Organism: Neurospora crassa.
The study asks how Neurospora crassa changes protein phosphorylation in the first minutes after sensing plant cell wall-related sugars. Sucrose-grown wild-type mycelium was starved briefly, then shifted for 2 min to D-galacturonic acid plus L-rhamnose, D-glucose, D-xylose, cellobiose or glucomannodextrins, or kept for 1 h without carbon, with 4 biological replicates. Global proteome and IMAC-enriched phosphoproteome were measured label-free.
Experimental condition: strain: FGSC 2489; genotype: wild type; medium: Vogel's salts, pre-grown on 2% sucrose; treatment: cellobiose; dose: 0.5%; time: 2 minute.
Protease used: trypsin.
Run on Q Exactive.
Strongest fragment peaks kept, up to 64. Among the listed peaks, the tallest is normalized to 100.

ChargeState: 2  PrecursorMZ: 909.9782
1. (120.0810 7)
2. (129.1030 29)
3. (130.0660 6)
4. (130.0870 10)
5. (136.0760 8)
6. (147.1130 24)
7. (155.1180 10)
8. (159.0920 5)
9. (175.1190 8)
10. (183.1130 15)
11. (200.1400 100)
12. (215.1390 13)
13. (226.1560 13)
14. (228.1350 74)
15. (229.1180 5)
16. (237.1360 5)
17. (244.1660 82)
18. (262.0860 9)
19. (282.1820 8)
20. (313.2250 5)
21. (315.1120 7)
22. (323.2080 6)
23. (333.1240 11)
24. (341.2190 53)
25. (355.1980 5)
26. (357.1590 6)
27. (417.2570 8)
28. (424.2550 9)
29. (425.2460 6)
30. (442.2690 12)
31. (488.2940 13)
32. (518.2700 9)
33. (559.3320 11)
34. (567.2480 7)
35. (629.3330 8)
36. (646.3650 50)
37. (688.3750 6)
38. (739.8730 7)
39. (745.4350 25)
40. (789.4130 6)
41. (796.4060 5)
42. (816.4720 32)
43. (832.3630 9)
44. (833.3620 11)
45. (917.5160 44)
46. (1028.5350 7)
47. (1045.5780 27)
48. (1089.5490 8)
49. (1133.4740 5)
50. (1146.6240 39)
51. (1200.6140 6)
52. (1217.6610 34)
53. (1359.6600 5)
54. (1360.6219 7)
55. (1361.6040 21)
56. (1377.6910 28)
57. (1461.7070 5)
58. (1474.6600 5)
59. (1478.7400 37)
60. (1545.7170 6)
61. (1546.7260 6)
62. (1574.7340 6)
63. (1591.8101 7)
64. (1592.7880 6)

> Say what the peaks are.
147.1130  y1 +K
417.2570  y3 +NR
488.2940  y4 +A
559.3320  y5 +A
646.3650  y6 +S
745.4350  y7 +V
816.4720  y8 +A
917.5160  y9 +T
1045.5780  y10 +Q
1146.6240  y11 +T
1217.6610  y12 +A
1377.6910  y13 +C[+57.0215]
1478.7400  y14 +T
739.8730  y14^2+
1591.8101  y15 +L
228.1350  b2 +NL
341.2190  b3 +L
442.2690  b4 +T
129.1030  y1-H2O
130.0870  y1-NH3
629.3330  y6-NH3
1461.7070  y14-NH3
323.2080  b3-H2O
424.2550  b4-H2O
200.1400  a2
313.2250  a3
215.1390  LT internal
262.0860  TC[+57.0215] internal
315.1120  TC[+57.0215]A-H2O internal
333.1240  TC[+57.0215]A internal

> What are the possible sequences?
NLLTC[+57.0215]ATQTAVSAANRK 0.99